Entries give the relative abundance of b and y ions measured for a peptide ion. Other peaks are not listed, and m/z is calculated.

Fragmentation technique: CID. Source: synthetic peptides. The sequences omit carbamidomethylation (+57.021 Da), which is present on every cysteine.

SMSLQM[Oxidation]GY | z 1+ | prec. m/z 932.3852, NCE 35
306.11   6% <b3>
386.14   37% <y3>
419.20   9% <b4>
514.20   81% <y4>
547.25   38% <b5>
627.28   47% <y5>
694.29   86% <b6>
714.31   100% <y6>
751.31   88% <b7>
845.35   2% <y7>

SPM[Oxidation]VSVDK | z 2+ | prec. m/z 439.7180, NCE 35
147.11   10% <y1>
185.09   10% <b2>
262.14   21% <y2>
332.13   6% <b3>
347.68   27% <y6^2>
361.21   17% <y3>
396.20   64% <y7^2>
431.20   100% <b4>
448.24   22% <y4>
518.23   4% <b5>
547.31   26% <y5>
617.30   92% <b6>
694.34   26% <y6>
732.32   15% <b7>
791.40   2% <y7>

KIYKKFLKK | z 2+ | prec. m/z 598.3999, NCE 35
242.19   4% <b2>
275.21   3% <y2>
388.29   3% <y3>
404.76   1% <b6^2>
405.25   6% <b3>
461.30   4% <b7^2>
477.81   6% <y7^2>
525.35   100% <b8^2>
533.34   11% <b4>
534.35   43% <y8^2>
535.36   24% <y4>
661.44   6% <b5>
663.46   9% <y5>
791.55   6% <y6>
808.51   13% <b6>
921.59   18% <b7>
954.61   24% <y7>
1049.69   16% <b8>
1067.70   18% <y8>

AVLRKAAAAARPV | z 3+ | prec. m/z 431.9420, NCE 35
171.11   10% <b2>
215.14   5% <y2>
257.16   6% <y5^2>
284.20   4% <b3>
284.70   4% <b5^2>
292.68   18% <y6^2>
320.22   18% <b6^2>
328.20   22% <y7^2>
355.74   18% <b7^2>
363.72   12% <y8^2>
371.24   5% <y3>
391.26   9% <b8^2>
426.77   4% <b9^2>
440.30   2% <b4>
442.28   27% <y4>
462.29   1% <b10^2>
505.81   5% <y10^2>
513.31   53% <y5>
540.34   35% <b11^2>
562.36   100% <y11^2>
568.39   12% <b5>
584.35   35% <y6>
588.87   45% <b12^2>
611.89   59% <y12^2>
639.43   12% <b6>
655.39   12% <y7>
710.47   6% <b7>
726.43   3% <y8>
781.50   2% <b8>